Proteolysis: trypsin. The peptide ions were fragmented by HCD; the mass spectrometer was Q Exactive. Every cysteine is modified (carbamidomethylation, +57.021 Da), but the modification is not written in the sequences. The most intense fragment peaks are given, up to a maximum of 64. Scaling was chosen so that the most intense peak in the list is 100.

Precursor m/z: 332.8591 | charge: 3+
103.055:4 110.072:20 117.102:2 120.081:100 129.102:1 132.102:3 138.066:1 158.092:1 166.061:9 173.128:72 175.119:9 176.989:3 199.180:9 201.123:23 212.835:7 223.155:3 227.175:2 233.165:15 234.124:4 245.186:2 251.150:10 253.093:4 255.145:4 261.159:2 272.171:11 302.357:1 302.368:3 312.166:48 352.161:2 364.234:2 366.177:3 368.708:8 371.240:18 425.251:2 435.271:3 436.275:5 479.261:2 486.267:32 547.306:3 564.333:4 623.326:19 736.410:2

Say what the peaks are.
175.119 -> y1; 272.171 -> y2; 371.240 -> y3; 486.267 -> y4; 623.326 -> y5; 312.166 -> y5++; 736.410 -> y6; 368.708 -> y6++; 425.251 -> y7++; 261.159 -> b2; 158.092 -> y1-NH3; 255.145 -> y2-NH3; 233.165 -> a2; 199.180 -> int(II-CO); 223.155 -> int(IH-CO); 227.175 -> int(II); 251.150 -> int(IH); 253.093 -> int(HD); 352.161 -> int(HDV); 364.234 -> int(IIH); 366.177 -> int(IHD); 479.261 -> int(IIHD); 110.072 -> imm. H; 120.081 -> imm. F

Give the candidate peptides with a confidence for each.
FIIHDVPR (99%)

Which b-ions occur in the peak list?
b2.

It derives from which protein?
DUF4116 domain-containing protein (I8Y58_000755, A0AAN5R479), residues 157 to 164 (shared; other genes: 5).

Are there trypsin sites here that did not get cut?
Zero.

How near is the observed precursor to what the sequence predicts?
Theoretical m/z = 332.8590, thus error = +0.2 ppm.